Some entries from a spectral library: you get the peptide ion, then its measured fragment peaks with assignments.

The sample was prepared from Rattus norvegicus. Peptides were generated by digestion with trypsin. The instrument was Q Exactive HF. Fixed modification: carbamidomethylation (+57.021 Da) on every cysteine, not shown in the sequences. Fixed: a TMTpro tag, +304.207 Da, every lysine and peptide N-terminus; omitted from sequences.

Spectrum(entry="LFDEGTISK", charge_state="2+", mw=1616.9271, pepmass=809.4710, productMz=[110.071, 120.081, 159.092, 175.119, 230.170, 232.177, 233.180, 305.215, 323.225, 388.288, 390.304, 418.299, 451.320, 538.352, 565.367, 651.436, 680.394, 752.485, 781.428, 866.458, 892.434, 920.537, 938.548, 949.495, 967.507, 1053.576, 1062.580, 1080.591, 1133.573, 1167.623, 1200.644, 1313.728, 1385.762, 1388.774, 1439.785, 1443.801, 1456.797, 1461.814, 1599.925, 1617.934], relInt=[11, 6, 4, 5, 17, 4, 5, 16, 10, 5, 10, 24, 19, 24, 8, 10, 26, 5, 5, 7, 4, 4, 15, 5, 19, 9, 7, 13, 5, 7, 15, 5, 4, 6, 7, 12, 48, 87, 6, 100], annotation=["", "imm F", "", "", "", "", "", "cleaved tag", "", "", "a1", "b1", "y1", "y2", "b2", "y3", "b3", "y4", "", "b5", "", "y6-H2O", "y6", "b6-H2O", "b6", "y7", "b7-H2O", "b7", "", "b8", "y8", "", "", "", "", "", "", "", "", "prec"])
Reliability: very strong, 99%